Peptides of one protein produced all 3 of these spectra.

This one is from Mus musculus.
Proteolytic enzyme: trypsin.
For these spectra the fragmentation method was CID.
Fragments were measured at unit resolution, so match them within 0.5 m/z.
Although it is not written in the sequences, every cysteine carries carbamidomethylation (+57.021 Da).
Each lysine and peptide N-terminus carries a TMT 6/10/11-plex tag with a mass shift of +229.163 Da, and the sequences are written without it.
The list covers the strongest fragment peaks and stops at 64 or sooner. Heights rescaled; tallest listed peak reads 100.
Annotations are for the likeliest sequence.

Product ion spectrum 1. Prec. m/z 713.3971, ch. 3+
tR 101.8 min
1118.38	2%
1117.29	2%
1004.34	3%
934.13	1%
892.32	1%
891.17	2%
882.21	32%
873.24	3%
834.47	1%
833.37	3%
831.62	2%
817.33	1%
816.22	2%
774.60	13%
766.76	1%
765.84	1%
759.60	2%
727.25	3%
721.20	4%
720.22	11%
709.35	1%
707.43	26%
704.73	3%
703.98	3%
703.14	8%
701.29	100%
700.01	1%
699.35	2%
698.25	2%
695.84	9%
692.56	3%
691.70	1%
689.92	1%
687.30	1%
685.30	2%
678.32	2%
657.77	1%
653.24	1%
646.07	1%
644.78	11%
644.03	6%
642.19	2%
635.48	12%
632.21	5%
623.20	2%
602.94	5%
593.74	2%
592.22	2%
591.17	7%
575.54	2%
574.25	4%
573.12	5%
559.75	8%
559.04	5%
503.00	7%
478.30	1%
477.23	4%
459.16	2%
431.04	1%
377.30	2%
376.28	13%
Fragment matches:
- y1 +K, 376.28
- y2 +T, 477.23
- y3 +N, 591.17
- y4 +E, 720.22
- y5 +L, 833.37
- b10^2+, 602.94
- b13^2+ +TLE, 774.60
- b14^2+ +N, 831.62
- b15^2+ +T, 882.21
- y4-NH3, 703.14
- b10-H2O^2+, 593.74
- b12-H2O^2+, 701.29
- b9^2+ or y8-NH3^2+, 559.75
- b11-H2O^2+ or b11-NH3^2+, 644.78
- p-H2O^3+, 707.43
- y1 isotope, 377.30
- y2 isotope, 478.30
- y3 isotope, 592.22
- y4-NH3 isotope, 703.98
- y4 isotope, 721.20
- y5 isotope, 834.47
Top candidate: GSTGMEVLLSTLENTK, probability 0.99

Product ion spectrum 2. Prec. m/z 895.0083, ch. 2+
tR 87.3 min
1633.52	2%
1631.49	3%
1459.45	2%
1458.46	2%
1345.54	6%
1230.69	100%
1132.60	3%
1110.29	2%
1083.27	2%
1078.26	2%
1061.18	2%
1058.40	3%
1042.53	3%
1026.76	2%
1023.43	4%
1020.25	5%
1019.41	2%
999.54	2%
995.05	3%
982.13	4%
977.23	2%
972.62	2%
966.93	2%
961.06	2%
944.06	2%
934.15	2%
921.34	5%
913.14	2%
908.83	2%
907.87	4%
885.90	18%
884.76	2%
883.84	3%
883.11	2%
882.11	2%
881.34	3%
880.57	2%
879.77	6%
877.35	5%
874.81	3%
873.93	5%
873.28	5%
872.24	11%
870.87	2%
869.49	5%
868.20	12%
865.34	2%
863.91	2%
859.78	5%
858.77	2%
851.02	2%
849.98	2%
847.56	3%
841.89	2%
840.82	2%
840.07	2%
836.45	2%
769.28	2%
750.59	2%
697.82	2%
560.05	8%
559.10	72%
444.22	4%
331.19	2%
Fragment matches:
- y8, 921.34
- y9 +V, 1020.25
- y11 +PL, 1230.69
- y12 +D, 1345.54
- y13 +L, 1458.46
- b1 +T, 331.19
- b2 +L, 444.22
- b3 +D, 559.10
- b5 +PL, 769.28
- b6 +V, 868.20
- p-H2O^2+, 885.90
- b3 isotope, 560.05
- y13 isotope, 1459.45
Top candidate: TLDPLVNTSSLIMR, probability 0.99

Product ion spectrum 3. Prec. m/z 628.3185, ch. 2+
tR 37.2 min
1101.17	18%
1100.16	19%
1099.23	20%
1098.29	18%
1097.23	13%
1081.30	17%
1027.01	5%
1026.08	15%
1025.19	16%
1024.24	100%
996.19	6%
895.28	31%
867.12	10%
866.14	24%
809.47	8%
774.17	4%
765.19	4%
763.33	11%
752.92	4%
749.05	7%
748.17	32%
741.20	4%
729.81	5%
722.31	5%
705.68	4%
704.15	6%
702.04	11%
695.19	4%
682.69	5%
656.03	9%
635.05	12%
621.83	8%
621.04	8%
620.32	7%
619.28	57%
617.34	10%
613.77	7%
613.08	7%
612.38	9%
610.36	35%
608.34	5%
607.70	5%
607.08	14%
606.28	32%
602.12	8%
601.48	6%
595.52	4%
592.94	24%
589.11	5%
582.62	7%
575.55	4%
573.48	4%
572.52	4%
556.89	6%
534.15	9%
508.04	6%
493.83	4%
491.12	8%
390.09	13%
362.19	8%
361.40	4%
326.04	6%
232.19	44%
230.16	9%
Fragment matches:
- y2 +GR, 232.19
- y4 +FE, 508.04
- y5 +L, 621.04
- y6 +T, 722.31
- y7 +S, 809.47
- y8 +G, 866.14
- b1 +C, 390.09
- b3 +GS, 534.15
- b4 +T, 635.05
- b5 +L, 748.17
- b6 +F, 895.28
- b7 +E, 1024.24
- b8 +G, 1081.30
- y4-NH3, 491.12
- y6-H2O, 704.15
- a1 or y6^2+, 362.19
- p-H2O^2+, 619.28
- b5 isotope, 749.05
- y8 isotope, 867.12
- b7 isotope, 1025.19
Top candidate: CGSTLFEGR, probability 0.99

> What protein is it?
Cytosolic carboxypeptidase 1 (Agtpbp1, Q641K1).

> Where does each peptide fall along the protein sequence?
GSTGMEVLLSTLENTK (63-78), TLDPLVNTSSLIMR (310-323), CGSTLFEGR (568-576).

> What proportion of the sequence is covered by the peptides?
39 of 1218 amino acid residues (3%).